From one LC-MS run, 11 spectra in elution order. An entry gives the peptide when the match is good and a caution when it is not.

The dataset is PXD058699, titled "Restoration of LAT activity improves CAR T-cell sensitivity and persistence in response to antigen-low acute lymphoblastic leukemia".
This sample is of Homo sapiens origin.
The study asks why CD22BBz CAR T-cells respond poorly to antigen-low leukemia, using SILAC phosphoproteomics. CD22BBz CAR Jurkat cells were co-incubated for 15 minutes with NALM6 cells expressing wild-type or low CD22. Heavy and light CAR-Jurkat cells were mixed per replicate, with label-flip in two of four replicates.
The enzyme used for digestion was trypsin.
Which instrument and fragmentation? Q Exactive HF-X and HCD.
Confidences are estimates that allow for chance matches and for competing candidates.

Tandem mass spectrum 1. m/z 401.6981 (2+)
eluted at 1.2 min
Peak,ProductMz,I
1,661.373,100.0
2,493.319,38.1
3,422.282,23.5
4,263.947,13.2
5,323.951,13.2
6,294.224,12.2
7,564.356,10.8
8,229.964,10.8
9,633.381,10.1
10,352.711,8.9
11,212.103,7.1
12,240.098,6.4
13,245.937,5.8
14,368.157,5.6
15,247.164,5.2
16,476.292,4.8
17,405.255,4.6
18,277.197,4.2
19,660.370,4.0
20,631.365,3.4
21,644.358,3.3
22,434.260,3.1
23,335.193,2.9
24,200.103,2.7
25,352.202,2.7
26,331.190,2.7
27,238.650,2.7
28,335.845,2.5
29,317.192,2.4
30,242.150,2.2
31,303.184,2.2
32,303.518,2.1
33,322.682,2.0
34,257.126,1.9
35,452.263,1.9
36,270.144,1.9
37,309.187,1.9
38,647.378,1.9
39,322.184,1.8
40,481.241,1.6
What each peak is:
294.224 y2 +LR(+6)
422.282 y3 +Q
493.319 y4 +A
247.164 y4 2+
564.356 y5 +A
277.197 y2-NH3
405.255 y3-NH3
476.292 y4-NH3
238.650 y4-NH3 2+
633.381 y6-H3PO4
317.192 y6-H3PO4 2+
212.103 b3-H3PO4
352.711 precursor-H3PO4 2+
Shortlist: {"AS(ph)AAQLR(+6)": "90%"}
Mods: phosphorylation on S2 and a heavy SILAC label on R7; Protein match: NEDD8-conjugating enzyme Ubc12 (UBE2M, P61081)

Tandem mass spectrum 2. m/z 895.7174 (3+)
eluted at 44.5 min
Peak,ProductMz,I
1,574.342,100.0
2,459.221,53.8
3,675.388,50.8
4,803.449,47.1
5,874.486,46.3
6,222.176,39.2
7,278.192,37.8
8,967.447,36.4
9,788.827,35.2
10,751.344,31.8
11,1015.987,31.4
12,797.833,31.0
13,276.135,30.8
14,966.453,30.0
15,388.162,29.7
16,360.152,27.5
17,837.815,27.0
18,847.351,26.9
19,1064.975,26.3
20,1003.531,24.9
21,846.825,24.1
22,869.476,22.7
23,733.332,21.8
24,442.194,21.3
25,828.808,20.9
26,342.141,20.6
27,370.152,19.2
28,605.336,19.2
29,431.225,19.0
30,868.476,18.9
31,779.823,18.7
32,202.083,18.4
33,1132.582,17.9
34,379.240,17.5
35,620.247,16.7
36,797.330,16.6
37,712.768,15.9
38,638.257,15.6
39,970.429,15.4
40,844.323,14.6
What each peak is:
278.192 y2 +PR(+6)
574.342 y5 +PQA
675.388 y6 +T
803.449 y7 +Q
874.486 y8 +A
1003.531 y9 +E
1132.582 y10 +E
360.152 b4
459.221 b5 +V
712.768 b13 2+
1064.975 y19-H3PO4 2+
342.141 b4-H2O
442.194 b5-NH3
431.225 a5
202.083 internal SN
Shortlist: {"SASNVPS(ph)GK(+4)S(ph)TDEEEEAQTPQAPR(+6)": "45%", "SASNVPS(ph)GK(+4)ST(ph)DEEEEAQTPQAPR(+6)": "25%", "SASNVPSGK(+4)S(ph)T(ph)DEEEEAQTPQAPR(+6)": "20%"}
These differ only in where the modification sits.
Protein match: REST corepressor 3 (RCOR3, Q9P2K3)

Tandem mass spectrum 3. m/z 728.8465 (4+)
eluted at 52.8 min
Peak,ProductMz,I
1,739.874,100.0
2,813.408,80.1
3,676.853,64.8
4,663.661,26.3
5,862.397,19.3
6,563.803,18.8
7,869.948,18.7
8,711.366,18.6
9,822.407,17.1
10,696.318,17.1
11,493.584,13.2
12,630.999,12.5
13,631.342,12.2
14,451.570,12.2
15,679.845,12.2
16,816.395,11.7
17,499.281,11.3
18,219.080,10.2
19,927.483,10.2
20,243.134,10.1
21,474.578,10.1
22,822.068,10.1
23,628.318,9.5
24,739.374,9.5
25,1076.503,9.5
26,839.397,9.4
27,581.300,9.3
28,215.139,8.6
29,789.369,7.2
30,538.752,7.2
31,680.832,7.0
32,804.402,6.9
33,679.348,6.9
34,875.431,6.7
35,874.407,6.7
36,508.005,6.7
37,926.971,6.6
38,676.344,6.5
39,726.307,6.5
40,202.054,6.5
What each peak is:
499.281 y9 2+
563.803 y10 2+ +E
628.318 y11 2+ +E
676.853 y12 2+ +P
451.570 y12 3+
862.397 y15 2+ +FGS(ph)
219.080 b2 +AM(ox)
875.431 b9
1076.503 b11 +SN
538.752 b11 2+
711.366 y13-H3PO4 2+
739.874 y14-H3PO4 2+
813.408 y15-H3PO4 2+
869.948 y16-H3PO4 2+
926.971 y17-H3PO4 2+
Shortlist: {"AM(ox)K(+4)PPGGESSNLFGS(ph)PEEATPSSR(+6)PNR(+6)": "90%"}
Mods: oxidation on M2, a SILAC label on K3, phosphorylation on S15, a heavy SILAC label on R24 and a heavy SILAC label on R27; Protein match: Jupiter microtubule associated homolog 2 (JPT2, Q9H910)

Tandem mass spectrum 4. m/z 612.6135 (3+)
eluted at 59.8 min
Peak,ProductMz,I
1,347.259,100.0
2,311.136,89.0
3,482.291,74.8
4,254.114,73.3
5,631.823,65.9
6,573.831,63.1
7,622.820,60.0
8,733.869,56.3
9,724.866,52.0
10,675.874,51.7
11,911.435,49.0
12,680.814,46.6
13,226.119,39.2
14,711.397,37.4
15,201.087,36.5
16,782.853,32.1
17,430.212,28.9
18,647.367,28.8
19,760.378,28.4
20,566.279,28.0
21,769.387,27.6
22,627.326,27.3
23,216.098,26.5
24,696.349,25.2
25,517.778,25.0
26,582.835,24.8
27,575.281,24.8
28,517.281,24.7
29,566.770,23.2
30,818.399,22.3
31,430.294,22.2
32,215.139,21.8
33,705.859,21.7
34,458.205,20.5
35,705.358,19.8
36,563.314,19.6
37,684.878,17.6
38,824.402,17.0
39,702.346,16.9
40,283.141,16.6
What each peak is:
347.259 y3 +PVK(+4)
702.346 y6 +SST(ph)
680.814 y11 2+
782.853 y13 2+ +GF
201.087 b2 +EA
430.294 y4-H3PO4
575.281 y10-H3PO4 2+
631.823 y11-H3PO4 2+
705.358 y12-H3PO4 2+
733.869 y13-H3PO4 2+
769.387 y14-H3PO4 2+
254.114 b3-H2O
311.136 b4-H2O
458.205 b5-H2O
705.859 y12-H3PO4 2+ 13C
Shortlist: {"EAAGFLDR(+6)S(ph)TSST(ph)PVK(+4)": "30%", "EAAGFLDR(+6)ST(ph)SST(ph)PVK(+4)": "20%", "EAAGFLDR(+6)STS(ph)ST(ph)PVK(+4)": "15%", "EAAGFLDR(+6)STSS(ph)T(ph)PVK(+4)": "10%", "something else": "25%"}
These differ only in where the modification sits.

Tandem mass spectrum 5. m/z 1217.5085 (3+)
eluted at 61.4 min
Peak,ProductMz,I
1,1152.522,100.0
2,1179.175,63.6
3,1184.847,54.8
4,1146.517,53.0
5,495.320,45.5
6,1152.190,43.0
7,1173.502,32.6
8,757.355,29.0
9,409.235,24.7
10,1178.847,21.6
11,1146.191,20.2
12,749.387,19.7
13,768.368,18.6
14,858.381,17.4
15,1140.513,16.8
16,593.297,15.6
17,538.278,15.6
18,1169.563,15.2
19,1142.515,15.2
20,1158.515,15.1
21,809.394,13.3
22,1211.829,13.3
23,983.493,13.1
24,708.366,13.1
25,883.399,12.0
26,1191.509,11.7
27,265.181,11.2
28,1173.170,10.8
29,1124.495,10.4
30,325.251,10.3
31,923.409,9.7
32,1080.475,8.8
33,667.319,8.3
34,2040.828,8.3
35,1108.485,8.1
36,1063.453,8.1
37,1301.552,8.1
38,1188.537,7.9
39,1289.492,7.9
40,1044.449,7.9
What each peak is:
265.181 y2 +NK(+4)
409.235 y4 +GS
538.278 y5 +E
667.319 y6 +E
768.368 y7 +T
883.399 y8 +D
325.251 b2 +R(+6)R(+6)
593.297 b4 +S(ph)T
749.387 b6 +GV
983.493 b8 +SF
1169.563 b9 +W
757.355 b12 2+ +TQD
858.381 b14 2+ +SD
1044.449 b17 2+ +ENE
1108.485 b18 2+ +Q
1080.475 y10-H3PO4
1289.492 y11-NH3
495.320 b4-H3PO4
708.366 b12-H3PO4 2+
809.394 b14-H3PO4 2+
1184.847 precursor-H3PO4 3+
1211.829 precursor-NH3 3+
Shortlist: {"R(+6)R(+6)S(ph)TGVSFWTQDSDENEQEQQS(ph)DTEEGSNK(+4)": "70%", "R(+6)R(+6)ST(ph)GVSFWTQDSDENEQEQQS(ph)DTEEGSNK(+4)": "25%", "R(+6)R(+6)STGVS(ph)FWTQDSDENEQEQQS(ph)DTEEGSNK(+4)": "5%"}
These differ only in where the modification sits.
Protein match: Protein phosphatase 1 regulatory subunit 12A (PPP1R12A, O14974)

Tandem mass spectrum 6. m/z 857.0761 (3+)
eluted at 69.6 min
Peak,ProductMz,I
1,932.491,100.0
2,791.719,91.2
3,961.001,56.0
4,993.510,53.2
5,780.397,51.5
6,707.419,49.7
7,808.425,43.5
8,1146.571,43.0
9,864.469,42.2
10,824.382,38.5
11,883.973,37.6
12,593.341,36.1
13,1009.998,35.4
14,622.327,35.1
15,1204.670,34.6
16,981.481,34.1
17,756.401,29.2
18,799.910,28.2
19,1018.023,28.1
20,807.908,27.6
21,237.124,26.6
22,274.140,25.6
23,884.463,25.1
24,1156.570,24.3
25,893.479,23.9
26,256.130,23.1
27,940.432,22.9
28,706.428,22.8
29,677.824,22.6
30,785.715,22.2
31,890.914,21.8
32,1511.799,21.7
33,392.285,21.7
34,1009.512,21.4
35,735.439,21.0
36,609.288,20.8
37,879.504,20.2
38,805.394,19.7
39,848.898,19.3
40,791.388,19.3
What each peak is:
707.419 y6
879.504 y8 +AT
805.394 y14 2+
848.898 y15 2+ +S
981.481 y18 2+ +PPA
1009.998 y19 2+ +G
274.140 b3 +TAT
593.341 y5-NH3
1511.799 y14-H3PO4
756.401 y14-H3PO4 2+
799.910 y15-H3PO4 2+
883.973 y17-H3PO4 2+
932.491 y18-H3PO4 2+
961.001 y19-H3PO4 2+
1018.023 y20-H3PO4 2+
256.130 b3-H2O
Shortlist: {"TATYNGPPASPSLS(ph)HEATPLSQTR(+6)": "60%", "TATYNGPPASPS(ph)LSHEATPLSQTR(+6)": "25%", "TATYNGPPASPSLSHEAT(ph)PLSQTR(+6)": "5%"}
These differ only in where the modification sits.
Protein match: MAP/microtubule affinity-regulating kinase 3 (MARK3, P27448)

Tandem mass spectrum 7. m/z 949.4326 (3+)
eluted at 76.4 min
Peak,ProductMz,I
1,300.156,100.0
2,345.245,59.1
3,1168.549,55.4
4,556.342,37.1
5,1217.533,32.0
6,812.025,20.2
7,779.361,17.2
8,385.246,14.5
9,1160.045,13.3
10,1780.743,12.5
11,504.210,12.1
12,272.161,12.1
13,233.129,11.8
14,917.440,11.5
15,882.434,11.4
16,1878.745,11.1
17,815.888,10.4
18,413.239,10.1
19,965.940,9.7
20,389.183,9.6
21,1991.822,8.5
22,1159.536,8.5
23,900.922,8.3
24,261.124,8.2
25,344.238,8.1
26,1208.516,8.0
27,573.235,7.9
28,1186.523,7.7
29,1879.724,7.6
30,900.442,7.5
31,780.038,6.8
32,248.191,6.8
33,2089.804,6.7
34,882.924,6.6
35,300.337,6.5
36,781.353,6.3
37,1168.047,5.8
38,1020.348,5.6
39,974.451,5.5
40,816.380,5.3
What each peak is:
248.191 y2 +PK(+4)
345.245 y3 +P
556.342 y5 +PN
882.434 y18 2+
965.940 y19 2+ +S(ph)
1217.533 y23 2+
300.156 b3 +ADL
413.239 b4 +I
974.451 y20-H3PO4 2+
1168.549 y23-H3PO4 2+
272.161 a3
385.246 a4
233.129 internal PY-CO
261.124 internal PY
389.183 internal PYQ
504.210 internal PYQD
Shortlist: {"ADLIPYQDS(ph)PEGPDHSSASSGVPNPPK(+4)": "50%", "ADLIPYQDSPEGPDHSSAS(ph)SGVPNPPK(+4)": "15%", "ADLIPYQDSPEGPDHSSASS(ph)GVPNPPK(+4)": "15%", "ADLIPYQDSPEGPDHSS(ph)ASSGVPNPPK(+4)": "5%", "something else": "15%"}
These differ only in where the modification sits.
Protein match: General transcription factor 3C polypeptide 2 (GTF3C2, Q8WUA4)

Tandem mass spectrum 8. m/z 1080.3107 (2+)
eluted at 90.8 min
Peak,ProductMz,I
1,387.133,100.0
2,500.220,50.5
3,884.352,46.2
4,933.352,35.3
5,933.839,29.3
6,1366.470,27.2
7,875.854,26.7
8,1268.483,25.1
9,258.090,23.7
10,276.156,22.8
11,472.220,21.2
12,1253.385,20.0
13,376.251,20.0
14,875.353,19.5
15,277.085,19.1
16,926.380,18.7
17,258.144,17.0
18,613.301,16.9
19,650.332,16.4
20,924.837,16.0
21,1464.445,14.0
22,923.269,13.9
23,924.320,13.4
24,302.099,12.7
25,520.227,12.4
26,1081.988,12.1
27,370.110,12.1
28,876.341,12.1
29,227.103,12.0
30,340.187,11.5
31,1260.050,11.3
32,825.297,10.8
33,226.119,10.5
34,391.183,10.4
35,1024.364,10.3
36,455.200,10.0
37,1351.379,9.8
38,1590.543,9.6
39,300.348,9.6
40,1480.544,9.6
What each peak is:
276.156 y2 +EK
391.183 y3 +D
520.227 y4 +E
258.090 b2 +C(cam)P
387.133 b3 +E
500.220 b4 +I
613.301 b5 +L
1024.364 b8 +S(ph)DE
258.144 y2-H2O
926.380 b8-H3PO4
472.220 a4
340.187 internal PEI
Shortlist: {"C(cam)PEILS(ph)DES(ph)S(ph)S(ph)DEDEK": "98%"}
Mods: carbamidomethylation on C1, phosphorylation on S6, phosphorylation on S9, phosphorylation on S10 and phosphorylation on S11; Protein match: Protein DEK (DEK, P35659)

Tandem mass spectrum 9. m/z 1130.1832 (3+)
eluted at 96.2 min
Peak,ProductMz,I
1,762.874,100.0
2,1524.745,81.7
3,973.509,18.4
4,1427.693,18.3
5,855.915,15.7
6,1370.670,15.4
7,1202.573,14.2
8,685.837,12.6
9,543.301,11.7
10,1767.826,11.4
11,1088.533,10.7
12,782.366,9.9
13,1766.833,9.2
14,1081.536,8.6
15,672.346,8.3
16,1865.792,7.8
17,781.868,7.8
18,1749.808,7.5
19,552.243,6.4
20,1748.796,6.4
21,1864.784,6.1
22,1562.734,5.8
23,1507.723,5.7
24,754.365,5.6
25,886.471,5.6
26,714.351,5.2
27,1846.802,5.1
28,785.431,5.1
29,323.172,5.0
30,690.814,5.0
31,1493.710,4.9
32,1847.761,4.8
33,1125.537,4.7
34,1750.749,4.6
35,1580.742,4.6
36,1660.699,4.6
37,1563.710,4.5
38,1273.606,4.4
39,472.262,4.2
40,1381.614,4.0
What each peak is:
472.262 y3 +QYR(+6)
543.301 y4 +A
672.346 y5 +E
785.431 y6 +L
886.471 y7 +T
973.509 y8 +S
1088.533 y9 +D
1202.573 y10 +N
1273.606 y11 +A
1370.670 y12 +P
685.837 y12 2+
1427.693 y13 +G
714.351 y13 2+
1524.745 y14 +P
762.874 y14 2+
855.915 y15 2+ +W
1562.734 y28 2+
1864.784 b16
1507.723 y14-NH3
754.365 y14-NH3 2+
690.814 b13-H3PO4 2+
1493.710 b14-H3PO4
1580.742 b15-H3PO4
1660.699 b15-H2O
1766.833 b16-H3PO4
1846.802 b16-H2O
1847.761 b16-NH3
323.172 internal PGPA
552.243 internal PGPAND
1767.826 b16-H3PO4 13C
1865.792 b16 13C
Shortlist: {"S(ph)PTTSPIYHNGQDLSWPGPANDSTLEAQYR(+6)": "70%", "SPTTS(ph)PIYHNGQDLSWPGPANDSTLEAQYR(+6)": "20%"}
These differ only in where the modification sits.
Protein match: Docking protein 3 (DOK3, Q7L591)

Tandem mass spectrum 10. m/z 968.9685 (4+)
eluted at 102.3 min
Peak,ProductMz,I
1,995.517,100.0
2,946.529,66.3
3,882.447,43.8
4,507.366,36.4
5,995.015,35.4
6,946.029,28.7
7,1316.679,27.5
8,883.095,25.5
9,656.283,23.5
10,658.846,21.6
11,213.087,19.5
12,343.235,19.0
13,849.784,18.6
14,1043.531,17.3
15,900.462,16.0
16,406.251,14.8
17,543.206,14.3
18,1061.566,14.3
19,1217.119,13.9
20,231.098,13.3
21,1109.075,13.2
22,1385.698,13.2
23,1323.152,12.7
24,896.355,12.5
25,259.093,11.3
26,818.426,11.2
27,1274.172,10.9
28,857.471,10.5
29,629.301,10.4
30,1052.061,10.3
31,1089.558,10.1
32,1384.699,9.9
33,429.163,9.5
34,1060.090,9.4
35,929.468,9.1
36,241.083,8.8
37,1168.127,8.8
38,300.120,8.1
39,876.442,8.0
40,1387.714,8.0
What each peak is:
406.251 y4
857.471 y9
1061.566 y11 +GF
1316.679 y14 +PSA
658.846 y14 2+
1387.714 y15 +A
995.015 y20-NH3 2+
629.301 b7-H3PO4
Shortlist: {"AAFGT(ph)QAPDPGSTESLQEK(+4)PM(ox)EIAPSAGFGGSLHPGAR(+6)": "25%", "AAFGTQAPDPGSTES(ph)LQEK(+4)PM(ox)EIAPSAGFGGSLHPGAR(+6)": "15%", "AAFGTQAPDPGS(ph)TESLQEK(+4)PM(ox)EIAPSAGFGGSLHPGAR(+6)": "15%", "AAFGTQAPDPGST(ph)ESLQEK(+4)PM(ox)EIAPSAGFGGSLHPGAR(+6)": "5%", "something else": "40%"}
These differ only in where the modification sits.

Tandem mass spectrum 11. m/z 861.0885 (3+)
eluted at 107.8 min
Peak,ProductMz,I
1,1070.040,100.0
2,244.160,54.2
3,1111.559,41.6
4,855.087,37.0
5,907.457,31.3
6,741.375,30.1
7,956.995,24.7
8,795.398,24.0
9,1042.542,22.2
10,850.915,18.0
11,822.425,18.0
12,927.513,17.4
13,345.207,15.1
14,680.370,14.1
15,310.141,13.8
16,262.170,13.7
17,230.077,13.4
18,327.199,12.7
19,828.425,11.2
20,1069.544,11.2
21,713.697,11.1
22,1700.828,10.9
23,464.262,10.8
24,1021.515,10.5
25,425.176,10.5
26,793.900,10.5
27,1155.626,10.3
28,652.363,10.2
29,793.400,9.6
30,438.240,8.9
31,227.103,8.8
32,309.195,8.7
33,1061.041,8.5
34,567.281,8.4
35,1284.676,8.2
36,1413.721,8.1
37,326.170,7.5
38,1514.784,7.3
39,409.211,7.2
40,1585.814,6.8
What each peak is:
309.195 y3 +AGR(+6)
438.240 y4 +E
567.281 y5 +E
680.370 y6 +L
795.398 y7 +D
927.513 y8 +K(+4)
464.262 y8 2+
1042.542 y9 +D
1155.626 y10 +I
1284.676 y11 +E
1413.721 y12 +E
1585.814 y14 +AT
793.400 y14 2+
1700.828 y15 +D
850.915 y15 2+
907.457 y16 2+ +I
956.995 y17 2+ +V
1021.515 y18 2+ +E
1070.040 y19 2+ +P
713.697 y19 3+
262.170 b2 +EK(+4)
1061.041 y19-H2O 2+
1111.559 y20-H3PO4 2+
244.160 b2-H2O
345.207 b3-H3PO4
425.176 b3-H2O
828.425 precursor-H3PO4 3+
855.087 precursor-H2O 3+
227.103 internal PE
326.170 internal PEV
793.900 y14 2+ 13C
Shortlist: {"EK(+4)T(ph)PEVIDATEEIDK(+4)DLEEAGR(+6)": "99%"}
Mods: a SILAC label on K2, phosphorylation on T3, a SILAC label on K15 and a heavy SILAC label on R22; Protein match: Transcription factor TFIIIB component B'' homolog (BDP1, A6H8Y1)